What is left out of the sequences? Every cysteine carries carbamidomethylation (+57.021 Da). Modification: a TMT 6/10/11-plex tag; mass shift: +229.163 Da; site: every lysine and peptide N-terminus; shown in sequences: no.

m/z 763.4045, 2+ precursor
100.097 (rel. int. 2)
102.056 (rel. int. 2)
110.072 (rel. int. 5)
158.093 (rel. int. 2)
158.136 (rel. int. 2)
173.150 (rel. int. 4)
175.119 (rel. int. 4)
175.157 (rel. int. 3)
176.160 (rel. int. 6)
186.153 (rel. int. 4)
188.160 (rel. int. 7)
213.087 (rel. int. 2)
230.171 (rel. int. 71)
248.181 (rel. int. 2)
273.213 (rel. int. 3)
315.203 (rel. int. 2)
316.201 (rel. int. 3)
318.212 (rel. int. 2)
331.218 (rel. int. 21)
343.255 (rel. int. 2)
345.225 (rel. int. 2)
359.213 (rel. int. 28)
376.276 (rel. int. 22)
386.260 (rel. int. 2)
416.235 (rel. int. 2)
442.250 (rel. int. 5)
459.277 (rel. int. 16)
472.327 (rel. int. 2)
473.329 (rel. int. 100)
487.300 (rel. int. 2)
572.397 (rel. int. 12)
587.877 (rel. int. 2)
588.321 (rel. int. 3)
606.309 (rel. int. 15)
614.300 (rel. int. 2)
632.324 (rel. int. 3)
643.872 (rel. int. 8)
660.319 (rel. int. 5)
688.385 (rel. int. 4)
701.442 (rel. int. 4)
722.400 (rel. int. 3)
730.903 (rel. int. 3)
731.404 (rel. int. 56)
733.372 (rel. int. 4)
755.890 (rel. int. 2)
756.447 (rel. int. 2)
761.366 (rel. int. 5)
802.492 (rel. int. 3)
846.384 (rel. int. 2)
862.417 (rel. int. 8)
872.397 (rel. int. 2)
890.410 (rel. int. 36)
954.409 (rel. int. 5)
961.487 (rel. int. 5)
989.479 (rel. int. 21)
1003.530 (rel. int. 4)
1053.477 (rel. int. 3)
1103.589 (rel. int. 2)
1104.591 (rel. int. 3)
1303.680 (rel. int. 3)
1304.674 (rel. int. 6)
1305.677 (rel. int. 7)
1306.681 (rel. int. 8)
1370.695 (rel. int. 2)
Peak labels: [(473.329, "y2+"), (230.171, "whole tag"), (731.404, "parent-CH4SO++"), (890.410, "b5-CH4SO+"), (359.213, "b1+"), (376.276, "y1+"), (989.479, "b6-CH4SO+"), (331.218, "a1+"), (572.397, "y3+"), (954.409, "b5+"), (660.319, "b3-CH4SO+"), (761.366, "b4-CH4SO+"), (442.250, "b2-CH4SO+"), (701.442, "y4+"), (1003.530, "y6-NH3+"), (802.492, "y5+"), (1053.477, "b6+"), (1104.591, "y7-CH4SO+ isotope"), (1103.589, "y7-CH4SO+"), (102.056, "imm. E")]
Best candidate: EM(ox)W(diox)TEVPK
P(correct): 90%
Other candidates: none in contention
Mods: oxidation on M2 and dioxidation on W3
Calculated monoisotopic mass: 1524.7900 Da
Precursor mass error: +2.9 ppm
Intensity explained: 70%
Bond coverage: 6 of 7
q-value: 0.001
Protein match: Small nuclear ribonucleoprotein Sm D2 (Snrpd2, P62317)
Protein positions: 72-79
Protein's organism: Mus musculus
Neutral mass: 1524.794 Da

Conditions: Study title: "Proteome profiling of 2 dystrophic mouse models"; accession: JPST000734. The sample was sourced from Mus musculus. Enzyme used for proteolysis: trypsin. Instrument = Q Exactive; fragmentation = HCD.